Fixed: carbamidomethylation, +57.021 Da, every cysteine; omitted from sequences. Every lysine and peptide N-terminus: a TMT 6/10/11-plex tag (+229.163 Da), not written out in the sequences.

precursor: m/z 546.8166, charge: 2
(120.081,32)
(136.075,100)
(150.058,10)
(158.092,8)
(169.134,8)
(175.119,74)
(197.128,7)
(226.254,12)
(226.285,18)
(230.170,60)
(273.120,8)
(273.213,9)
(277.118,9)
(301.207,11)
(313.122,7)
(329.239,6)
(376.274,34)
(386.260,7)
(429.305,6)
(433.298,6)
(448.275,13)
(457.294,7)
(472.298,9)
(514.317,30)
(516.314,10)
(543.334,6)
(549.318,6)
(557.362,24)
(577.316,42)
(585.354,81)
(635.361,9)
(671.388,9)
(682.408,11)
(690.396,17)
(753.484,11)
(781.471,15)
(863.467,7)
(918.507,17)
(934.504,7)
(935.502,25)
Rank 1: AFEILDR
Probability: 0.90
Modifications: only the fixed ones; Elemental formula: C47[13C]4H82N11[15N]O14; Share of listed intensity explained: 39%; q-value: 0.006; Protein: Kinesin-like protein KIF16B (KIF16B, Q96L93); Species: Homo sapiens
Fragment matches:
(120.081,32) <F immonium>
(136.075,100) <none>
(150.058,10) <none>
(158.092,8) <y1-NH3>
(169.134,8) <none>
(175.119,74) <y1>
(197.128,7) <none>
(226.254,12) <none>
(226.285,18) <none>
(230.170,60) <intact tag>
(273.120,8) <y2-NH3>
(273.213,9) <a1>
(277.118,9) <none>
(301.207,11) <b1>
(313.122,7) <none>
(329.239,6) <none>
(376.274,34) <none>
(386.260,7) <none>
(429.305,6) <none>
(433.298,6) <none>
(448.275,13) <b2>
(457.294,7) <none>
(472.298,9) <none>
(514.317,30) <none>
(516.314,10) <y4>
(543.334,6) <none>
(549.318,6) <a3>
(557.362,24) <none>
(577.316,42) <b3>
(585.354,81) <none>
(635.361,9) <none>
(671.388,9) <none>
(682.408,11) <none>
(690.396,17) <b4>
(753.484,11) <none>
(781.471,15) <none>
(863.467,7) <none>
(918.507,17) <b6>
(934.504,7) <none>
(935.502,25) <none>

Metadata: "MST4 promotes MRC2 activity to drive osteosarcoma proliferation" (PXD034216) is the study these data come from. The sample comes from Homo sapiens. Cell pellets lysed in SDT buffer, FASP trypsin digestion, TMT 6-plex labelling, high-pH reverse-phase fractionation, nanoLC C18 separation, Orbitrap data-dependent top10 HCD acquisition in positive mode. Experimental condition: strain: SaOS-2; material: osteosarcoma cells; tmt mix: MST4 overexpression and empty vector control, three replicates each. Cleavage enzyme: trypsin. Instrument and fragmentation method: Orbitrap Fusion, HCD.